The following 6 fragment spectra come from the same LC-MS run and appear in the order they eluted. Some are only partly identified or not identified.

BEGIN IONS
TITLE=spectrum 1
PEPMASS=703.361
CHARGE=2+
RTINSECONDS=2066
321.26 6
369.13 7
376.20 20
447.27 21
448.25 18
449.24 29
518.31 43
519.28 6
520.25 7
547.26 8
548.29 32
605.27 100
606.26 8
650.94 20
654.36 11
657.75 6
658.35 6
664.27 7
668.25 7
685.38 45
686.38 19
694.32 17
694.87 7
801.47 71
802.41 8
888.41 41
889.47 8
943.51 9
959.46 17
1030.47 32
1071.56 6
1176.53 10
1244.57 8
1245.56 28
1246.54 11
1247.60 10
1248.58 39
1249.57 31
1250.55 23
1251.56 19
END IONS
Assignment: [TMTpro]-AAAPADAAQC[Carbamidomethyl]R [0.99]
Marked peaks: 605.27 -> y5; 888.41 -> y8; 959.46 -> y9; 1030.47 -> y10; 376.20 -> b1; 447.27 -> b2; 518.31 -> b3; 801.47 -> b6; 943.51 -> b8; 1071.56 -> b9; 668.25 -> b5-H2O; 658.35 -> a5; 694.32 -> precursor-H2O²⁺; 519.28 -> b3+i; 606.26 -> y5+i; 802.41 -> b6+i; 889.47 -> y8+i

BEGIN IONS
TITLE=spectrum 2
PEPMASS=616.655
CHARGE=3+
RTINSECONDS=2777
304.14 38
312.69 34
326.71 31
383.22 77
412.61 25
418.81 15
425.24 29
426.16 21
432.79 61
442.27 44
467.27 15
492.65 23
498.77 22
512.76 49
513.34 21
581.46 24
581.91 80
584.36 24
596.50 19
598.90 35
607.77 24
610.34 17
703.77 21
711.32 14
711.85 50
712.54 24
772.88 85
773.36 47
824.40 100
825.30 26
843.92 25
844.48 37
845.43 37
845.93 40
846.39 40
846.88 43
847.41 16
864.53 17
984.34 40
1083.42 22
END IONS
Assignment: [TMTpro]-HPLLVC[Carbamidomethyl]PGNHDER [0.99]
Marked peaks: 304.14 -> y2; 824.40 -> y7; 412.61 -> y7²⁺; 984.34 -> y8; 492.65 -> y8²⁺; 1083.42 -> y9; 598.90 -> y10²⁺; 703.77 -> y12²⁺; 442.27 -> b1; 326.71 -> b3²⁺; 383.22 -> b4²⁺; 864.53 -> b5; 432.79 -> b5²⁺; 512.76 -> b6²⁺; 772.88 -> b11²⁺; 825.30 -> y7+i

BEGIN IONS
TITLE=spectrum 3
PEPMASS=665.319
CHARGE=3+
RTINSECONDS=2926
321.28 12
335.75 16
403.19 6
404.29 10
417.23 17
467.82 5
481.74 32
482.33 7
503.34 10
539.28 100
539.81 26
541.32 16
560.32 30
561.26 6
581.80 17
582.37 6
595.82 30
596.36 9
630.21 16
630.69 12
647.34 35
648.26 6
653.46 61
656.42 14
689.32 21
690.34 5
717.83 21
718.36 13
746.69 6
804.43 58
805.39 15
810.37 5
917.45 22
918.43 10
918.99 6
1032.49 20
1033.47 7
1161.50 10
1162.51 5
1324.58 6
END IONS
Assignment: [TMTpro]-VHEYEDIDEGGAAER [0.99]
Marked peaks: 503.34 -> y5; 560.32 -> y6; 689.32 -> y7; 804.43 -> y8; 917.45 -> y9; 1032.49 -> y10; 1161.50 -> y11; 1324.58 -> y12; 404.29 -> b1; 541.32 -> b2; 335.75 -> b3²⁺; 417.23 -> b4²⁺; 481.74 -> b5²⁺; 539.28 -> b6²⁺; 595.82 -> b7²⁺; 653.46 -> b8²⁺; 717.83 -> b9²⁺; 746.69 -> b10²⁺; 810.37 -> b12²⁺; 561.26 -> y6+i; 690.34 -> y7+i; 805.39 -> y8+i; 918.43 -> y9+i; 1033.47 -> y10+i; 1162.51 -> y11+i

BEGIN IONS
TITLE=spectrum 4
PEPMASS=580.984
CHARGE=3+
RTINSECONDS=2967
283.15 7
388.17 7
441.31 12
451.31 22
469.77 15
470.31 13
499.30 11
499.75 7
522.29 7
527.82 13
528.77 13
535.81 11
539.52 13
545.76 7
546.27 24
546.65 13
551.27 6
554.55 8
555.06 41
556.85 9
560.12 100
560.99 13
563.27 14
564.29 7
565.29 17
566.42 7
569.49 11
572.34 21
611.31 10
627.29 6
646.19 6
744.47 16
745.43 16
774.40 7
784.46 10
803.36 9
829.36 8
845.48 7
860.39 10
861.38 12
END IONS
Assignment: [TMTpro]-GAVLVHGPAPM[Oxidation]TDR [0.60]; else anything else [0.40]
Marked peaks: 803.36 -> y7; 860.39 -> y8; 499.30 -> y9²⁺; 744.47 -> b5; 441.31 -> b6²⁺; 469.77 -> b7²⁺; 627.29 -> b4-H2O

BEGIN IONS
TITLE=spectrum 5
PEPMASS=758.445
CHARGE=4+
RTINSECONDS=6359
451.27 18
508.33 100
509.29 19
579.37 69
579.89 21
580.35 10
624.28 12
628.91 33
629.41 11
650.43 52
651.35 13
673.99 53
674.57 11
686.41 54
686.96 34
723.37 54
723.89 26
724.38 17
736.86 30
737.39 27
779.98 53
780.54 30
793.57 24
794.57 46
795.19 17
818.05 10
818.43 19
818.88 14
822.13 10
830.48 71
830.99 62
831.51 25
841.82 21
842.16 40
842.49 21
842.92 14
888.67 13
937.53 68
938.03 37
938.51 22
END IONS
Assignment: [TMTpro]-ATEILASAEGVVLTDVPTPLVAAGK[TMTpro] [0.90]
Marked peaks: 451.27 -> y1; 508.33 -> y2; 579.37 -> y3; 650.43 -> y4; 628.91 -> y10²⁺; 686.41 -> y11²⁺; 736.86 -> y12²⁺; 793.57 -> y13²⁺; 723.37 -> b12²⁺; 779.98 -> b13²⁺; 830.48 -> b14²⁺; 937.53 -> b16²⁺; 509.29 -> y2+i; 651.35 -> y4+i

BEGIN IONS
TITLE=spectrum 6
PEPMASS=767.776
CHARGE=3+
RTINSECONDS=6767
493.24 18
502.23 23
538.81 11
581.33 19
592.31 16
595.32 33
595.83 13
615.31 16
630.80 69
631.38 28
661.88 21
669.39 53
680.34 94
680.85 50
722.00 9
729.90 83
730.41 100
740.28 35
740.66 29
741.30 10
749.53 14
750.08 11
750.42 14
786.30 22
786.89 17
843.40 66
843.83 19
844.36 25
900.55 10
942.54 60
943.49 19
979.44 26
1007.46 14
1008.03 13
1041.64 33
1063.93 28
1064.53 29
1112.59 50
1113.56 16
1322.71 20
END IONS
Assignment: [TMTpro]-GSYGVPNPIAVVIDLDVIR [0.99]
Marked peaks: 502.23 -> y4; 615.31 -> y5; 730.41 -> y6; 843.40 -> y7; 942.54 -> y8; 1041.64 -> y9; 1112.59 -> y10; 1322.71 -> y12; 661.88 -> y12²⁺; 669.39 -> b4; 979.44 -> b7; 538.81 -> b8²⁺; 595.32 -> b9²⁺; 630.80 -> b10²⁺; 680.34 -> b11²⁺; 729.90 -> b12²⁺; 786.30 -> b13²⁺; 843.83 -> b14²⁺; 900.55 -> b15²⁺; 1007.46 -> b17²⁺; 1064.53 -> b18²⁺; 943.49 -> y8+i; 1113.56 -> y10+i

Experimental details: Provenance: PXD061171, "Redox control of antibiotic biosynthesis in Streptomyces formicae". The sample derives from Streptomyces formicae. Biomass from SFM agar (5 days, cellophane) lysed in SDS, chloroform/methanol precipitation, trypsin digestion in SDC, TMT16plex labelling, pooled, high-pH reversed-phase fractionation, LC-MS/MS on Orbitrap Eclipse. Sample details: material: whole-cell biomass; medium: SFM agar; time: 5 days growth. Peptides were generated by digestion with trypsin. Fragmentation by CID; spectra measured on Orbitrap Eclipse. Low-resolution MS/MS; allow 0.5 m/z on fragment masses.